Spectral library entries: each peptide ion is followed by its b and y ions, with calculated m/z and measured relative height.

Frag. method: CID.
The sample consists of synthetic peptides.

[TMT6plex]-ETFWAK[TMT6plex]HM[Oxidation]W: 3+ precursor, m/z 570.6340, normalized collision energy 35
205.0972 3 y1
352.1326 15 y2
359.2128 3 b1
423.7283 6 y4(2+)
459.2469 10 y5(2+)
460.2605 4 b2
489.1915 13 y3
552.2866 15 y6(2+)
607.3289 9 b3
611.3552 62 b6(2+)
676.3446 4 y8(2+)
679.8847 100 b7(2+)
753.4024 4 b8(2+)
793.4082 6 b4
846.4493 3 y4
864.4453 5 b5
917.4865 3 y5

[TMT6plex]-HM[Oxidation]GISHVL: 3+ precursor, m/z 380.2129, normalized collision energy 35
132.1019 4 y1
184.1182 2 b1(2+)
231.1703 12 y2
257.6359 10 b2(2+)
284.6763 2 y5(2+)
286.1466 5 b3(2+)
313.1870 1 y6(2+)
342.6887 24 b4(2+)
367.2291 32 b1
368.2292 10 y3
386.2047 3 b5(2+)
454.7341 100 b6(2+)
455.2613 54 y4
504.2683 32 b7(2+)
514.2645 5 b2
568.3453 2 y5
625.3668 6 y6
684.3701 2 b4
771.4021 1 b5
772.4022 1 y7

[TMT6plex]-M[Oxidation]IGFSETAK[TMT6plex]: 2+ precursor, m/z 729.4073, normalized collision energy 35
376.2757 49 y1
377.2056 44 b1
447.3128 28 y2
484.7661 2 y7(2+)
490.2897 26 b2
541.3082 2 y8(2+)
547.3112 15 b3
548.3605 66 y3
677.4031 22 y4
694.3796 19 b4
764.4351 54 y5
781.4116 8 b5
910.4542 32 b6
911.5035 35 y6
968.5250 100 y7
1011.5018 12 b7
1081.6091 99 y8
1082.5389 36 b8

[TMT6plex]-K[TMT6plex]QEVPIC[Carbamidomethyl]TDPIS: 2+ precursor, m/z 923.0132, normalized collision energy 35
316.1867 2 y3
577.3709 6 b6(2+)
587.4281 13 b1
657.3862 4 b7(2+)
692.2920 1 y6
707.9100 3 b8(2+)
715.4867 2 b2
765.4235 100 b9(2+)
805.3760 1 y7
813.9499 12 b10(2+)
844.5293 14 b3
870.4919 20 b11(2+)
902.4288 8 y8
943.5977 30 b4
1001.4972 2 y9
1153.7345 8 b6
1313.7651 1 b7
1414.8129 1 b8
1529.8398 8 b9

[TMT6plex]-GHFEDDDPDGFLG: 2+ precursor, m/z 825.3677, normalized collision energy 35
424.2506 2 b2
523.2249 5 b7(2+)
571.3190 4 b3
605.2930 19 y6
629.2647 15 b9(2+)
657.7755 60 b10(2+)
700.3616 4 b4
720.3199 5 y7
731.3096 100 b11(2+)
787.8517 78 b12(2+)
815.3885 8 b5
930.4155 10 b6
1045.4424 45 b7
1142.4952 1 b8
1226.4847 1 y11
1257.5221 6 b9
1314.5436 3 b10
1461.6121 2 b11

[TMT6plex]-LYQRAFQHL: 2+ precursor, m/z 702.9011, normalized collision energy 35
269.1608 12 y2
343.2543 11 b1
395.7423 2 b4(2+)
397.2194 1 y3
431.2608 1 b5(2+)
504.7950 4 b6(2+)
506.3176 7 b2
544.2878 4 y4
568.8243 26 b7(2+)
615.3250 18 y5
634.3762 5 b3
637.3538 100 b8(2+)
771.4260 4 y6
790.4773 7 b4
861.5144 5 b5
899.4846 8 y7
1008.5828 9 b6
1062.5480 27 y8
1136.6414 32 b7

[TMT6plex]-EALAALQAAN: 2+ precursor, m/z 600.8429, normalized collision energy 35
275.1350 25 y3
403.1936 62 y4
516.2776 37 y5
543.3340 50 b3
587.3148 25 y6
614.3711 25 b4
685.4082 62 b5
798.4922 100 b6
926.5508 87 b7
997.5880 50 b8
1068.6251 12 b9

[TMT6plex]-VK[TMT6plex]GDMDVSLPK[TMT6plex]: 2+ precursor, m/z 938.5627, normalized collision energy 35
329.2386 1 b1
376.2757 9 y1
386.7601 1 y5(2+)
473.3285 100 y2
552.8098 11 b6(2+)
586.4125 9 y3
602.3440 4 b7(2+)
645.8600 9 b8(2+)
673.4446 12 y4
686.4965 11 b2
702.4020 6 b9(2+)
743.5180 5 b3
750.9285 4 b10(2+)
772.5130 58 y5
774.4470 11 y10(2+)
858.5449 46 b4
887.5400 3 y6
989.5854 5 b5
1018.5804 26 y7
1104.6123 74 b6
1133.6074 3 y8
1190.6288 9 y9
1203.6808 12 b7
1290.7128 19 b8
1403.7969 49 b9
1547.8867 5 y10

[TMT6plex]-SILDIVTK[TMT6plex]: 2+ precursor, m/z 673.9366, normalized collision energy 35
317.2022 15 b1
345.2416 1 y4(2+)
376.2757 17 y1
402.7551 7 y5(2+)
430.2863 20 b2
459.2971 3 y6(2+)
477.3234 40 y2
515.8391 2 y7(2+)
543.3704 24 b3
576.3918 29 y3
658.3973 100 b4
689.4759 77 y4
771.4814 27 b5
804.5028 27 y5
870.5498 24 b6
917.5869 27 y6
971.5975 7 b7
1030.6710 10 y7

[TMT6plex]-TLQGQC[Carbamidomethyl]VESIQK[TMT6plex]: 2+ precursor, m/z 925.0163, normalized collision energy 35
331.2179 27 b1
376.2757 95 y1
444.3019 36 b2
504.3343 59 y2
572.3605 59 b3
617.4184 32 y3
629.3820 14 b4
703.3690 9 y10(2+)
704.4504 100 y4
757.4406 45 b5
759.9110 55 y11(2+)
833.4930 64 y5
917.4712 32 b6
932.5614 18 y6
1016.5396 45 b7
1092.5920 55 y7
1145.5823 91 b8
1220.6506 18 y8
1232.6143 32 b9
1277.6721 91 y9
1345.6984 36 b10
1405.7307 36 y10
1473.7568 64 b11
1518.8147 41 y11

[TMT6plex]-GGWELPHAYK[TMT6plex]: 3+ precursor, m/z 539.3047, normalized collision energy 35
305.6917 3 y3(2+)
344.2131 1 b2
374.2212 46 y4(2+)
376.2757 26 y1
422.7476 57 y5(2+)
479.2896 17 y6(2+)
503.7690 47 b7(2+)
543.8109 3 y7(2+)
610.3762 94 y3
620.8193 8 b9(2+)
636.8505 1 y8(2+)
659.3350 74 b4
665.3613 8 y9(2+)
747.4351 22 y4
772.4191 100 b5
844.4879 12 y5
869.4719 4 b6

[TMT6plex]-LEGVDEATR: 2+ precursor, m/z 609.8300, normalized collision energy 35
175.1190 3 y1
276.1666 1 y2
343.2543 10 b1
347.2037 20 y3
472.2969 22 b2
476.2463 90 y4
529.3184 6 b3
591.2733 6 y5
628.3867 11 b4
690.3417 2 y6
743.4137 100 b5
747.3632 22 y7
872.4563 29 b6
876.4058 17 y8
943.4934 15 b7
1044.5410 10 b8